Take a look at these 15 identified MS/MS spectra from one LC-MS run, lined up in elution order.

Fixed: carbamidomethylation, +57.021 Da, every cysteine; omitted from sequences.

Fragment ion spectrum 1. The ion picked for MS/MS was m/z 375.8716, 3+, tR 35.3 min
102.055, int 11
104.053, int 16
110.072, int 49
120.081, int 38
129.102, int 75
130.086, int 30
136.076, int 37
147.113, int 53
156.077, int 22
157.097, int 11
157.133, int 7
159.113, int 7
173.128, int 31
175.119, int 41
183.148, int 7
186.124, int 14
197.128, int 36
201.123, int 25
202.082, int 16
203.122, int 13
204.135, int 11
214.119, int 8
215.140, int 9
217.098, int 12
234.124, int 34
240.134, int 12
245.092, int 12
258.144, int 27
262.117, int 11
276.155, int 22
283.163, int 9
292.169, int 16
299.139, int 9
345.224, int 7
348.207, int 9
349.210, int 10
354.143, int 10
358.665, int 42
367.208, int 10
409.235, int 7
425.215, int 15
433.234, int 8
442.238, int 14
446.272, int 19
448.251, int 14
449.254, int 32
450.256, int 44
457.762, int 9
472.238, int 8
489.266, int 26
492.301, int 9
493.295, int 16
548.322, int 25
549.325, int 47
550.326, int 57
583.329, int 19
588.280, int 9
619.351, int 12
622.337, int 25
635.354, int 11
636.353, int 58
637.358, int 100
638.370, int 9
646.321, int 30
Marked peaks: 175.119 y1 +R, 345.224 y3 +AV, 446.272 y4 +T, 583.329 y5 +H, 292.169 y5 2+, 442.238 y8 2+ +SNV, 283.163 y5-H2O 2+, 433.234 y8-H2O 2+, 102.055 a1, 215.140 a2, 110.072 imm. H
Best match: ELSNVHTAVR, 90%
Monoisotopic mass: 1124.5938 Da

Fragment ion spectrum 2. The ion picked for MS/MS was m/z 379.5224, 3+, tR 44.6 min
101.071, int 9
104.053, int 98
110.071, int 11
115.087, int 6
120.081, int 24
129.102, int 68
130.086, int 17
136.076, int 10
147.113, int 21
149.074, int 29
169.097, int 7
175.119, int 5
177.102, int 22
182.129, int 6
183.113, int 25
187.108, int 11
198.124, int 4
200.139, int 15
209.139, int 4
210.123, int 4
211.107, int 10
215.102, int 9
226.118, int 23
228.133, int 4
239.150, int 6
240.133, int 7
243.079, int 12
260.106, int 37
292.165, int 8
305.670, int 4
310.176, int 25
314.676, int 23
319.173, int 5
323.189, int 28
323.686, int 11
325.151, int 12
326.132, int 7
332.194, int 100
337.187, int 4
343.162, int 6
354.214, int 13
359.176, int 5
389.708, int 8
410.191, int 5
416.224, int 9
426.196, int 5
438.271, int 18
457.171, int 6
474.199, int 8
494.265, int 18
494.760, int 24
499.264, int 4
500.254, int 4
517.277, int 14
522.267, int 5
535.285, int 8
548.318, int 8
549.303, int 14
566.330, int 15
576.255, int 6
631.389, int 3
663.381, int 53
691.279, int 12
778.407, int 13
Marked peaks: 175.119 y1 +R, 319.173 y3 +SG, 416.224 y4 +P, 576.255 y5 +C, 691.279 y6 +D, 410.191 y7 2+ +K, 177.102 a2, 120.081 imm. F
Best match: GFLKDCPSGR, 90%
Monoisotopic mass: 1135.5444 Da
Probable co-eluting peptide: MQVDPQKYK [z=3] - 147.113 y1, 260.106 b2, 310.176 y2, 359.176 b3, 438.271 y3, 474.199 b4, 566.330 y4, 663.381 y5, 778.407 y6

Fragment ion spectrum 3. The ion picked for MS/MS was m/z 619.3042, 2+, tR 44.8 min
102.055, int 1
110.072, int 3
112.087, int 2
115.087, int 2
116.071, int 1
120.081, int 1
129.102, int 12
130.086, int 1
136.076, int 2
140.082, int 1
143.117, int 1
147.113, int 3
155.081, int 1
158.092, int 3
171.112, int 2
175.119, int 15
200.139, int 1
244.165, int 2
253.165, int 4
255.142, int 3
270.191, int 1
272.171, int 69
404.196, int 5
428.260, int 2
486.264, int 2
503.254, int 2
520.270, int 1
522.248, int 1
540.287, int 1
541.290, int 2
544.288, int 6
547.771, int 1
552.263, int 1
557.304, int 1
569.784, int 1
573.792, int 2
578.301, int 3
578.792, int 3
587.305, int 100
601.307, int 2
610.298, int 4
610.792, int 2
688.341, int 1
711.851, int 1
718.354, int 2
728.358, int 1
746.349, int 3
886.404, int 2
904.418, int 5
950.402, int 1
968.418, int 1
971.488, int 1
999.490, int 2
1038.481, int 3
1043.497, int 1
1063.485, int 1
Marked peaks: 175.119 y1 +R, 968.418 y8, 270.191 b2 +LR, 486.264 b4 +SE, 746.349 b6 +ME, 950.402 b8 +M[+15.9949]G, 1063.485 b9 +L, 158.092 y1-NH3, 428.260 y4-CH4SO, 557.304 y5-CH4SO, 688.341 y6-CH4SO, 904.418 y8-CH4SO, 253.165 b2-NH3, 886.404 b8-CH4SO, 999.490 b9-CH4SO, 718.354 a6, 587.305 prec-CH4SO 2+, 610.298 prec-H2O 2+, 610.792 prec-NH3 2+, 102.055 imm. E, 112.087 imm. R-NH3
Best match: LRSEMEM[+15.9949]GLR, 85%; else LRSEM[+15.9949]EMGLR, 5%
Too few site-determining ions to place the modification firmly.
Monoisotopic mass: 1236.5955 Da

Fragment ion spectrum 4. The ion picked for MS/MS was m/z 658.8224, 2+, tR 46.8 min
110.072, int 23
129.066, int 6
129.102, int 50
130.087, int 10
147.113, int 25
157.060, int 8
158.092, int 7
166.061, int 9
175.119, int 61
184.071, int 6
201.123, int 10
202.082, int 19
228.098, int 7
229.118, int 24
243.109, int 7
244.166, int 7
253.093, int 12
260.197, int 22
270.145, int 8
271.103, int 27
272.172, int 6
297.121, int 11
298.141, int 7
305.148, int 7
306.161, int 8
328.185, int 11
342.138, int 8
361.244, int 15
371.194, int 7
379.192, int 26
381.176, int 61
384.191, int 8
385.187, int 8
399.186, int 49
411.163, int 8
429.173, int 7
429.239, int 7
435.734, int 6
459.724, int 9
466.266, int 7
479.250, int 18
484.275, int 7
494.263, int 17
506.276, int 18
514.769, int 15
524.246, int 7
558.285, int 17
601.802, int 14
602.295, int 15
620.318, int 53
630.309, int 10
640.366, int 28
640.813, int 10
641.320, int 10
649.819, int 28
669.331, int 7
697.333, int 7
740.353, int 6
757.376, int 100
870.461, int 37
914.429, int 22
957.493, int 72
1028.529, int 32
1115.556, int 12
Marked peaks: 175.119 y1 +R, 306.161 y2 +M, 506.276 y4 +SL, 620.318 y5 +N, 757.376 y6 +H, 379.192 y6 2+, 870.461 y7 +L, 435.734 y7 2+, 957.493 y8 +S, 479.250 y8 2+, 1028.529 y9 +A, 514.769 y9 2+, 1115.556 y10 +S, 558.285 y10 2+, 601.802 y11 2+ +S, 630.309 y12 2+ +G, 202.082 b3 +GGS, 158.092 y1-NH3, 740.353 y6-NH3, 184.071 b3-H2O, 271.103 b4-H2O, 342.138 b5-H2O, 429.173 b6-H2O, 649.819 prec-H2O 2+, 201.123 internal SL, 110.072 imm. H
Best match: GGSSASLHNSLMR, 99%
Monoisotopic mass: 1315.6303 Da

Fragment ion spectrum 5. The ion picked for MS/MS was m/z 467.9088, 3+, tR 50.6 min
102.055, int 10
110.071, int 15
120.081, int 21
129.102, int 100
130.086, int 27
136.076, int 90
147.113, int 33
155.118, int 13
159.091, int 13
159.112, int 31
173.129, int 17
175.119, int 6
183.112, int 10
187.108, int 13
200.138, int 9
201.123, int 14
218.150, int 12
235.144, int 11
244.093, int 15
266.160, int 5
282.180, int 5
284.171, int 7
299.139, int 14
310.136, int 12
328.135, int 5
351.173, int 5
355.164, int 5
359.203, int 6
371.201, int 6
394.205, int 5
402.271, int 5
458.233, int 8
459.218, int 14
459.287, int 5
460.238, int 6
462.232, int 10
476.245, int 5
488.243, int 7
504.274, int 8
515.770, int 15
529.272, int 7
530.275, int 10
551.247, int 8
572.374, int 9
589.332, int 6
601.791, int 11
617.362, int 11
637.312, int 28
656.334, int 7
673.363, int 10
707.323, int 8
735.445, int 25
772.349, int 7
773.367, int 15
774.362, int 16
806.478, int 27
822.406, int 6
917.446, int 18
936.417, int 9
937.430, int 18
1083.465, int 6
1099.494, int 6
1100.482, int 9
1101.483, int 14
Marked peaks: 147.113 y1 +K, 917.446 y7, 515.770 y8 2+ +L, 601.791 y10 2+ +GD, 637.312 y11 2+ +A, 200.138 b2 +KA, 129.102 y1-H2O, 130.086 y1-NH3, 183.112 b2-NH3, 120.081 b3-H2O 2+, 355.164 b4-NH3, 462.232 prec-NH3 3+, 244.093 internal AGD, 159.091 imm. W
Best match: KAGDLPDRDTWK, 90%
Monoisotopic mass: 1400.7048 Da

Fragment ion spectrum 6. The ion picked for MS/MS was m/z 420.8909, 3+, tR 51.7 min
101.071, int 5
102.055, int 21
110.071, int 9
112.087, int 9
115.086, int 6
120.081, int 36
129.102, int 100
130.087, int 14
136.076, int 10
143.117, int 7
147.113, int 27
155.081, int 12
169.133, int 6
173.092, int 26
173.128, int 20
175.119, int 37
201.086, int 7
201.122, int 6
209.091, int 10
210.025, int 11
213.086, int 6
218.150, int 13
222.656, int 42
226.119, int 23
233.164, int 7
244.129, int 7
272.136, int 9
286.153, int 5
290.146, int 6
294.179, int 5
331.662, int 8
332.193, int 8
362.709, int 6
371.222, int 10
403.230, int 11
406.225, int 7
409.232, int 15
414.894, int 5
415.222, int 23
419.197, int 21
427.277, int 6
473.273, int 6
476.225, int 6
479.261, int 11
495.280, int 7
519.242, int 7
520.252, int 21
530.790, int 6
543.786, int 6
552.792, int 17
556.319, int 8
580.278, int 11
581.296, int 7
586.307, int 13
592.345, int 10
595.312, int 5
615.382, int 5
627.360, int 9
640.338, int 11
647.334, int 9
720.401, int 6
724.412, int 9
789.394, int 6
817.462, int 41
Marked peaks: 147.113 y1 +K, 218.150 y2 +A, 332.193 y3 +N, 479.261 y4 +F, 592.345 y5 +L, 720.401 y6 +Q, 817.462 y7 +P, 409.232 y7 2+, 473.273 y8 2+ +K, 530.790 y9 2+ +D, 595.312 y10 2+ +E, 201.086 b2 +AE, 129.102 y1-H2O, 130.087 y1-NH3, 201.122 y2-NH3, 586.307 y10-H2O 2+, 173.092 a2, 101.071 imm. Q, 102.055 imm. E, 120.081 imm. F
Best match: AEDKPQLFNAK, 99%
Monoisotopic mass: 1259.6510 Da

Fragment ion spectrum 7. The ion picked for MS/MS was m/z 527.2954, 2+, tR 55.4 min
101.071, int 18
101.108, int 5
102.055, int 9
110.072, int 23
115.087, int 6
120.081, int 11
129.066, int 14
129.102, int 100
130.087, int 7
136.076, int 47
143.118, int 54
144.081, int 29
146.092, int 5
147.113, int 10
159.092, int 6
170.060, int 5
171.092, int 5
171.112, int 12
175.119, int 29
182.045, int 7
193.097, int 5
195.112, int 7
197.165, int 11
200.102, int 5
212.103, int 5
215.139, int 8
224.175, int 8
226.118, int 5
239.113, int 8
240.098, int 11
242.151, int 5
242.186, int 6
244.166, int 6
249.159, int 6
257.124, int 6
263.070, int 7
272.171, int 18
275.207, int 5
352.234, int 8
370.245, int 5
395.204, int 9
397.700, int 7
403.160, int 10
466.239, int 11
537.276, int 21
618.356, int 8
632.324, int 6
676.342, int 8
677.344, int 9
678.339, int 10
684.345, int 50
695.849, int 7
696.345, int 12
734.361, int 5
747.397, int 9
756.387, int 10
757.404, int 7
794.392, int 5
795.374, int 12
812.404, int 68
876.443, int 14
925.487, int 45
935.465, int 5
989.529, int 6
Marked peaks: 175.119 y1 +R, 395.204 y3 +GY, 466.239 y4 +A, 537.276 y5 +A, 684.345 y6 +F, 812.404 y7 +Q, 925.487 y8 +L, 242.186 b2 +KL, 370.245 b3 +Q, 795.374 y7-NH3, 224.175 b2-H2O, 352.234 b3-H2O, 101.108 a1, 200.102 internal AAG, 101.071 imm. Q, 120.081 imm. F, 136.076 imm. Y
Best match: KLQFAAGYR, 99%
Monoisotopic mass: 1052.5767 Da

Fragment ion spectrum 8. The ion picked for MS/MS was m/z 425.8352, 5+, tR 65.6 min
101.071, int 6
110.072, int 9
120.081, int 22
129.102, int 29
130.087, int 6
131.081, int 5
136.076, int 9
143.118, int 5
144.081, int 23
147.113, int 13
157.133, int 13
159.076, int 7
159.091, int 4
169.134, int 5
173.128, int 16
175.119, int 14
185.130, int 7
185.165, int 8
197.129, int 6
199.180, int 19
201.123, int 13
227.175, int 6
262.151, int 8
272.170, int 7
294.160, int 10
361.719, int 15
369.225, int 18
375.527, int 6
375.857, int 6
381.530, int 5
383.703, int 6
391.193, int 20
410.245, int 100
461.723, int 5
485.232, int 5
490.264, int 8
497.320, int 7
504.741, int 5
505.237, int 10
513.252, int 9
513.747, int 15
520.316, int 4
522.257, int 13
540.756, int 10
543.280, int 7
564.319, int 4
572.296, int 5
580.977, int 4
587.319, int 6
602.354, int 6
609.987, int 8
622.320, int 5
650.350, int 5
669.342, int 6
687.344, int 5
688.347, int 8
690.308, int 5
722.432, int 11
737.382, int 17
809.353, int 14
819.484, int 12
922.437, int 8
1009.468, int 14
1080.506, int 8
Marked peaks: 175.119 y1 +R, 272.170 y2 +P, 369.225 y3 +P, 497.320 y4 +K, 722.432 y6 +PQ, 361.719 y6 2+, 819.484 y7 +P, 410.245 y7 2+, 650.350 y11 2+, 543.280 y14 3+ +GDR, 580.977 y15 3+ +L, 609.987 y16 3+ +S, 227.175 b2 +IL, 587.319 b11-H2O 2+, 199.180 a2, 101.071 imm. Q, 110.072 imm. H
Best match: ILASLGDRLHDDPPQKPPR, 99%
Monoisotopic mass: 2124.1440 Da

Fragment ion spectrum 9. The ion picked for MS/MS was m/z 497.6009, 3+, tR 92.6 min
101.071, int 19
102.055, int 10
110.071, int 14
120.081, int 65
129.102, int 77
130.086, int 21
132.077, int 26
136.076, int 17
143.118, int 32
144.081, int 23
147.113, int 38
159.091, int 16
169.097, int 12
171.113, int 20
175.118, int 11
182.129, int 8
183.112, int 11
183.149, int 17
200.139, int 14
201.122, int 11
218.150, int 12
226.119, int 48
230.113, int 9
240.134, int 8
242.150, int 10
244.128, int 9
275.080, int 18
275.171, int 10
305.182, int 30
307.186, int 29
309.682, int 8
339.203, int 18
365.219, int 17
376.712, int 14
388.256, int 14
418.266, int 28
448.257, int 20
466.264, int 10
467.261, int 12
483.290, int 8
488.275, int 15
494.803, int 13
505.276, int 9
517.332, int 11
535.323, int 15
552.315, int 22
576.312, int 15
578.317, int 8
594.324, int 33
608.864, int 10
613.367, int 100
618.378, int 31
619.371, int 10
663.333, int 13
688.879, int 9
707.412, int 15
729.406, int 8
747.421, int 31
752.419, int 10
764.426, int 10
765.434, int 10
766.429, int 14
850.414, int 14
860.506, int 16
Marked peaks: 147.113 y1 +K, 218.150 y2 +A, 305.182 y3 +S, 418.266 y4 +I, 517.332 y5 +V, 618.378 y6 +T, 747.421 y7 +E, 860.506 y8 +I, 494.803 y9 2+ +K, 552.315 y10 2+ +D, 608.864 y11 2+ +I, 688.879 y12 2+ +C, 275.080 b2 +NC, 129.102 y1-H2O, 130.086 y1-NH3, 200.139 y2-H2O, 201.122 y2-NH3, 729.406 y7-H2O, 102.055 imm. E
Best match: NCIDKIETVISAK, 99%
Monoisotopic mass: 1489.7810 Da

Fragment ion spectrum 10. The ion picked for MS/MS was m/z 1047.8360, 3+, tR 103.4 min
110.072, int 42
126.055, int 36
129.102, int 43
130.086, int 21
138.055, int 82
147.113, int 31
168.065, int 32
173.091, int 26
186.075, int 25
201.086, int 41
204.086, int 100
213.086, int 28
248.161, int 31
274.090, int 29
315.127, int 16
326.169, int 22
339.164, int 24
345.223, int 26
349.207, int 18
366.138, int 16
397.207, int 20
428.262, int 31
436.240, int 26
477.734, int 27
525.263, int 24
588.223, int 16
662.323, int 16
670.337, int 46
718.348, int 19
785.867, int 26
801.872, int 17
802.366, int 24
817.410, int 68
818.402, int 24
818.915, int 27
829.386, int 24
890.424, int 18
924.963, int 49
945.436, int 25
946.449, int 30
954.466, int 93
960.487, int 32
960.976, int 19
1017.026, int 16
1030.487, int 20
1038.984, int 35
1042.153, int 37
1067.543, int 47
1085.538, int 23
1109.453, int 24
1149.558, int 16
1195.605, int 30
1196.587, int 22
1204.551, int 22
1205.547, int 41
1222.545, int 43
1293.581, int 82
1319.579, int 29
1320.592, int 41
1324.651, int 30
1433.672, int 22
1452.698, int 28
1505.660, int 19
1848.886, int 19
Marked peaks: 147.113 y1 +K, 248.161 y2 +T, 349.207 y3 +T, 436.240 y4 +S, 670.337 y6 +SF, 817.410 y7 +F, 954.466 y8 +H, 477.734 y8 2+, 1067.543 y9 +I, 1195.605 y10 +Q, 1324.651 y11 +E, 1452.698 y12 +Q, 818.915 y14 2+ +LA, 1848.886 y16 +PD, 924.963 y16 2+, 960.487 y17 2+ +A, 1017.026 y18 2+ +L, 1085.538 y19 2+ +H, 1149.558 y20 2+ +Q, 201.086 b2 +AE, 315.127 b3 +N, 588.223 b6 +SAD, 1109.453 b10, 1222.545 b11 +L, 1293.581 b12 +A, 1505.660 b14 +PD, 129.102 y1-H2O, 130.086 y1-NH3, 718.348 y12-NH3 2+, 1204.551 b11-H2O, 173.091 a2, 1042.153 prec-NH3 3+, 213.086 internal PD, 326.169 internal PDL, 397.207 internal LAPD, 525.263 internal PDLAQ, 110.072 imm. H
Best match: AENSADQQQHLAPDLAQEQIHFSFSTTK, 99%
Monoisotopic mass: 3140.4799 Da

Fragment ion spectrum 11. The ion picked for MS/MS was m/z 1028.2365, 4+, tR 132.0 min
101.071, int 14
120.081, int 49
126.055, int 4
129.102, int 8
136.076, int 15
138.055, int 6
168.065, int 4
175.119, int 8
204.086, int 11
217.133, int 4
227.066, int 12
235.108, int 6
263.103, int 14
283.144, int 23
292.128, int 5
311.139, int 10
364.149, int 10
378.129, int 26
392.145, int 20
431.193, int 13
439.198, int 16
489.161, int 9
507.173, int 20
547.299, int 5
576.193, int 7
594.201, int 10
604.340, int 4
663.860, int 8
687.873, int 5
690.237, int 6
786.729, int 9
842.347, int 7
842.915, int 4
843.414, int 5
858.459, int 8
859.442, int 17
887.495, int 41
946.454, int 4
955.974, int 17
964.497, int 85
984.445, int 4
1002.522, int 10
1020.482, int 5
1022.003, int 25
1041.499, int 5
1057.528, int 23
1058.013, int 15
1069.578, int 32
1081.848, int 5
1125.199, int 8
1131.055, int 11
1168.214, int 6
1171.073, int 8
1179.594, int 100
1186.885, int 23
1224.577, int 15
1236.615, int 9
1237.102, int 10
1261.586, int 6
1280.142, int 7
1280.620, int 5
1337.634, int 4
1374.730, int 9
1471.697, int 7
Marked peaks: 175.119 y1 +R, 547.299 y4 +PFQ, 859.442 y7 +PSQ, 1069.578 y9 +PL, 663.860 y11 2+ +EK, 842.915 y15 2+, 955.974 y17 2+ +PE, 1020.482 y27 3+, 1081.848 y29 3+ +AL, 1186.885 y32 3+ +GEE, 1224.577 y33 3+ +L, 311.139 b2 +FY, 439.198 b3 +Q, 283.144 a2, 101.071 imm. Q, 120.081 imm. F, 136.076 imm. Y, 843.414 y15 2+ isotope
Best match: FYQLGEEALAAFREDEGCLPEGGEDEKPLPSQPFQR, 90%
Monoisotopic mass: 4108.9113 Da

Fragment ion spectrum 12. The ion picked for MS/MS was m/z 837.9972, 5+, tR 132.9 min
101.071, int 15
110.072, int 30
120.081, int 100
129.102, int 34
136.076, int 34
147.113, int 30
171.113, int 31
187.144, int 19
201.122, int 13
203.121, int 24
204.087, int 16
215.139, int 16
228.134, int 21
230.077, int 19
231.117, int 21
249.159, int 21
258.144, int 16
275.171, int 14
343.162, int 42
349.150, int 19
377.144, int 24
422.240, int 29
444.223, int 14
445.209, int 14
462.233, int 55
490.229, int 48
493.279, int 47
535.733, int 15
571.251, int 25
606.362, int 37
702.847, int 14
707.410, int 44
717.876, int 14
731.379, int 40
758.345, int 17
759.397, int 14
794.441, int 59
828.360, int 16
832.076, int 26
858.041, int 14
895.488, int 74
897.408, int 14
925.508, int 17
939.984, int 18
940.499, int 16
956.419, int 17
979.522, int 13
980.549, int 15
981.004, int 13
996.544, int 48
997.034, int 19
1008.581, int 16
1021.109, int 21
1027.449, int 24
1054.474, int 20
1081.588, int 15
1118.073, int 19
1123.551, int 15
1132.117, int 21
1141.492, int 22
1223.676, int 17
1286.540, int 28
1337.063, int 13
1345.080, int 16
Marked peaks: 147.113 y1 +K, 275.171 y2 +Q, 422.240 y3 +F, 493.279 y4 +A, 606.362 y5 +L, 707.410 y6 +T, 794.441 y7 +S, 895.488 y8 +T, 1008.581 y9 +L, 171.113 b2 +LG, 228.134 b3 +G, 343.162 b4 +D, 490.229 b5 +F, 129.102 y1-H2O, 258.144 y2-NH3, 462.233 a5, 187.144 internal LT-CO, 201.122 internal TV, 215.139 internal LT, 230.077 internal GGD, 377.144 internal GGDF, 101.071 imm. Q, 110.072 imm. H, 120.081 imm. F, 136.076 imm. Y
Best match: LGGDFPTSSFTDEDEHVIQHCFHYTGTVLTSTLAFQK, 90%
Monoisotopic mass: 4184.9426 Da

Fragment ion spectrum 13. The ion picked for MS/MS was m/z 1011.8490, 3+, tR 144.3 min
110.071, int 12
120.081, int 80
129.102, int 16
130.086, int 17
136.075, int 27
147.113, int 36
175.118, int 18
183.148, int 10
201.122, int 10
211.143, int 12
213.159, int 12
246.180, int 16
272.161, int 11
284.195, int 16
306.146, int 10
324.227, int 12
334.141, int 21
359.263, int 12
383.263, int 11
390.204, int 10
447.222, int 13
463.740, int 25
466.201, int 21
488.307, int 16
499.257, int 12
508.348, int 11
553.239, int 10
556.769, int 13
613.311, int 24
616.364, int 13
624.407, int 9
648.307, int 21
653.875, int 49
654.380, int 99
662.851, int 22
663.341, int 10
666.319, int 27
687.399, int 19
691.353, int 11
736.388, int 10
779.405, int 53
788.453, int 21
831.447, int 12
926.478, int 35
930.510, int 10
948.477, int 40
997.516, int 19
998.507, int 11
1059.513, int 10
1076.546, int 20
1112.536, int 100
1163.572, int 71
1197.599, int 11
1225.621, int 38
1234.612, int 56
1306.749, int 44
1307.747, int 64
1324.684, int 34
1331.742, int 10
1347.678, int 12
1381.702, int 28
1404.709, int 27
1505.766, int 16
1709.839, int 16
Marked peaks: 147.113 y1 +K, 246.180 y2 +V, 359.263 y3 +L, 488.307 y4 +E, 616.364 y5 +Q, 687.399 y6 +A, 788.453 y7 +T, 948.477 y8 +C, 1076.546 y9 +Q, 1163.572 y10 +S, 1234.612 y11 +A, 1347.678 y12 +L, 1404.709 y13 +G, 1505.766 y14 +T, 1709.839 y16 +GF, 466.201 b4, 553.239 b5 +S, 666.319 b6 +I, 779.405 b7 +L, 390.204 b7 2+, 926.478 b8 +F, 463.740 b8 2+, 997.516 b9 +A, 499.257 b9 2+, 1112.536 b10 +D, 556.769 b10 2+, 1225.621 b11 +I, 613.311 b11 2+, 1324.684 b12 +V, 662.851 b12 2+, 1381.702 b13 +G, 691.353 b13 2+, 129.102 y1-H2O, 130.086 y1-NH3, 1059.513 y9-NH3, 648.307 b6-H2O, 201.122 internal SI, 272.161 internal TGL, 306.146 internal GFT, 334.141 internal FAD, 447.222 internal LFAD, 110.071 imm. H, 120.081 imm. F
Best match: HDNVSILFADIVGFTGLASQCTAQELVK, 99%
Monoisotopic mass: 3032.5277 Da
Probable co-eluting peptide: IVAVIGAVVDVQFDEGLPPILNALEVQGR [z=3] - 175.118 y1, 213.159 b2, 284.195 b3, 383.263 b4, 624.407 b7, 1306.749 y12

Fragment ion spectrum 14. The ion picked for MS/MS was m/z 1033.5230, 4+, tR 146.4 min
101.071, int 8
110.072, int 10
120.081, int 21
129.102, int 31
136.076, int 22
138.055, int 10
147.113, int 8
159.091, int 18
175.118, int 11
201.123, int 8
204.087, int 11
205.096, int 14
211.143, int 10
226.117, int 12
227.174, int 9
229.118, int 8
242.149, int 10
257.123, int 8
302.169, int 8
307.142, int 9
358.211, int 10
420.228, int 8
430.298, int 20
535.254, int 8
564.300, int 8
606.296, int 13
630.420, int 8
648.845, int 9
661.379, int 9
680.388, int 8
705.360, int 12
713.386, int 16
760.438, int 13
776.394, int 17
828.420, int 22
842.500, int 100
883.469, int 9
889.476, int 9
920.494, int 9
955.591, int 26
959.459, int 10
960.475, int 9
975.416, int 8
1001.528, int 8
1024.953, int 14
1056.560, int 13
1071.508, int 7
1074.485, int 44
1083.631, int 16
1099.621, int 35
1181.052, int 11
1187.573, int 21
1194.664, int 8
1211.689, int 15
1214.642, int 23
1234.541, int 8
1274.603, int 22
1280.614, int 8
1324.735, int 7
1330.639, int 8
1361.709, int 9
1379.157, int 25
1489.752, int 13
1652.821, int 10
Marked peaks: 147.113 y1 +K, 430.298 y4 +GLL, 630.420 y6 +SI, 842.500 y8 +PD, 955.591 y9 +L, 1083.631 y10 +Q, 1211.689 y11 +Q, 1099.621 y20 2+, 713.386 b6, 828.420 b7 +D, 959.459 b8 +M, 1074.485 b9 +D, 1187.573 b10 +I, 1274.603 b11 +S, 1024.953 b18 2+, 129.102 y1-H2O, 1194.664 y11-NH3, 920.494 y17-NH3 2+, 201.123 internal TV, 211.143 internal LP, 227.174 internal LL, 229.118 internal DI, 242.149 internal LQ, 257.123 internal QQ, 101.071 imm. Q
Best match: NRIETVDMDISGCEALEDLLLSSNMLQQLPDSIGLLK, 90%
Monoisotopic mass: 4130.0585 Da

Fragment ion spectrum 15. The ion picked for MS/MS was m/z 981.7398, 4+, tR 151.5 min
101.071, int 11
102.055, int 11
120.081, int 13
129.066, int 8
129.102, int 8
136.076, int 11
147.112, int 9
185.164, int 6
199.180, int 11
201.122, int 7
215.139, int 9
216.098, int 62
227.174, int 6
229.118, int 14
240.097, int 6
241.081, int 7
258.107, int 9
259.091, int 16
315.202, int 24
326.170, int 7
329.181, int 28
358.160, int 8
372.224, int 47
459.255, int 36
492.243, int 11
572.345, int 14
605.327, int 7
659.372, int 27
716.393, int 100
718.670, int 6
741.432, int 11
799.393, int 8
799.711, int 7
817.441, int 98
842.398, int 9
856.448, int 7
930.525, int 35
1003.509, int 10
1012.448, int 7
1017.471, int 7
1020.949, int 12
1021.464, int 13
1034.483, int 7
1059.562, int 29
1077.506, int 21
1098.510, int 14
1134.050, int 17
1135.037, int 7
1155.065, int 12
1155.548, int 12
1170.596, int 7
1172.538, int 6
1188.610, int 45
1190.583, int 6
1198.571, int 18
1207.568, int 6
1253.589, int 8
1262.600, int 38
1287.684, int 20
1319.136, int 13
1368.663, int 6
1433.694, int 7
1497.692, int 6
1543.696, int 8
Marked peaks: 147.112 y1 +K, 315.202 y3 +PA, 372.224 y4 +G, 459.255 y5 +S, 572.345 y6 +L, 659.372 y7 +S, 716.393 y8 +G, 817.441 y9 +T, 930.525 y10 +I, 1059.562 y11 +E, 1188.610 y12 +E, 1287.684 y13 +V, 216.098 b2 +TN, 329.181 b3 +I, 492.243 b4 +Y, 605.327 b5 +L, 1172.538 b10, 1543.696 b13 +QKD, 1020.949 b18 2+, 1077.506 b19 2+ +L, 718.670 b19 3+, 1134.050 b20 2+ +L, 1198.571 b21 2+ +E, 799.393 b21 3+, 1262.600 b22 2+ +Q, 1319.136 b23 2+ +L, 1368.663 b24 2+ +V, 1497.692 b26 2+ +EE, 129.102 y1-H2O, 201.122 y2-NH3, 1170.596 y12-H2O, 1017.471 b9-H2O, 1012.448 b18-NH3 2+, 1253.589 b22-H2O 2+, 199.180 internal LL-CO, 215.139 internal IT, 227.174 internal LL, 229.118 internal LD, 240.097 internal EQ-H2O, 241.081 internal EE-H2O, 258.107 internal EQ, 259.091 internal EE, 326.170 internal PDI, 358.160 internal LDE, 101.071 imm. Q, 102.055 imm. E, 136.076 imm. Y
Best match: TNIYLDEEGHQKDPDIGDLLEQLVEEITGSLSGPAK, 99%
Monoisotopic mass: 3922.9324 Da

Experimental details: The origin of the sample is Mus musculus. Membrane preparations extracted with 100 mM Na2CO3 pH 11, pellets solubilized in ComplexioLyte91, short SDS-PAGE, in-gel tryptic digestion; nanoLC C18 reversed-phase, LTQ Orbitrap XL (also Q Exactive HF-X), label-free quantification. Sample details: genotype: wild type; material: forebrain; extract: integral membrane fraction (carbonate-extracted); time: adult. Digested with trypsin.